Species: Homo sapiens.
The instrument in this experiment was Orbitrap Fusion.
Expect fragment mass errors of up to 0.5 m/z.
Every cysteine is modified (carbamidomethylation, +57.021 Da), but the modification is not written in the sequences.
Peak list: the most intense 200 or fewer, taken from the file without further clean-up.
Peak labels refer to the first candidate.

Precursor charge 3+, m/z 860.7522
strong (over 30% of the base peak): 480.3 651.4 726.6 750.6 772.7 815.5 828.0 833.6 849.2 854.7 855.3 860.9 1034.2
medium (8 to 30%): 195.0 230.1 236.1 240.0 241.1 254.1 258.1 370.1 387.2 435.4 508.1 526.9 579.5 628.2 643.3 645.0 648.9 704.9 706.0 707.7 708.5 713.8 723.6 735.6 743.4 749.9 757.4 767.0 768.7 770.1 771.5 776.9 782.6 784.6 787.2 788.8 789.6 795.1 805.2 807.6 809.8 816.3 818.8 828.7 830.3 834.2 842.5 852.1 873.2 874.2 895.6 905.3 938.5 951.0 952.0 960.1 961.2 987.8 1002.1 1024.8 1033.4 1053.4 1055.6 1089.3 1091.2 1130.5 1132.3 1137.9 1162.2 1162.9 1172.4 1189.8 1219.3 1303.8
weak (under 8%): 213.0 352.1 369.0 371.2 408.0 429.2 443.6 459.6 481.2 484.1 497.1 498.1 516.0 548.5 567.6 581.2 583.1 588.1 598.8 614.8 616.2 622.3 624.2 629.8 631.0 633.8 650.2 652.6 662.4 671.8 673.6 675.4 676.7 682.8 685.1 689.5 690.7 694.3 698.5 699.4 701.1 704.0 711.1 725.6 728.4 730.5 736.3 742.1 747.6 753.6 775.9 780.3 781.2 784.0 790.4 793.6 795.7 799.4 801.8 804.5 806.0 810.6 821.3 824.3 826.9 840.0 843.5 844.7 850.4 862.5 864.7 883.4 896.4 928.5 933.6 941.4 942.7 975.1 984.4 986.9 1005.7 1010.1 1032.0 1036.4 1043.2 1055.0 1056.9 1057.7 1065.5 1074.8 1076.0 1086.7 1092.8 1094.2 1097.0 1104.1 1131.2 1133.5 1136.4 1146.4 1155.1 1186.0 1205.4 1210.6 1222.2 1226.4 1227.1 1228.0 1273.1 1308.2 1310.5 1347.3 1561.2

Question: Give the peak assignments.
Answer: 854.7: p-18^3, 480.3: y4, 895.6: y15^2, 938.5: y8, 960.1: y16^2, 254.1: y2, 241.1: b2-17 or y4^2, 1033.4: y17^2, 1162.2: y19^2, 258.1: b2, 370.1: b3-17, 387.2: b3, 240.0: b2-18, 1189.8: y10, 230.1: a2, 1132.3: b9-17, 1053.4: y9, 236.1: y2-18, 1303.8: y11, 435.4: y11^3, 481.2: y4 M+1

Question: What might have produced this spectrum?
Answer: QEEQM(ox)ETEQQNK(+8)DEGK(+8)K(+8)PEVK(+8) (near certain)

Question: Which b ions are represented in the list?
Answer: b2 and b3.

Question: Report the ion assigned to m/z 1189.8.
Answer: m/z 1189.8 is assigned as y10, that is, the last 10 residues (KDEGKKPEVK), charge 1+.

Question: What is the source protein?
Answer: PC4 and SFRS1-interacting protein (PSIP1, O75475), residues 318 to 338.

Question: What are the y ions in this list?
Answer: y2, y4, y8, y9, y10, y11, y15, y16, y17 and y19.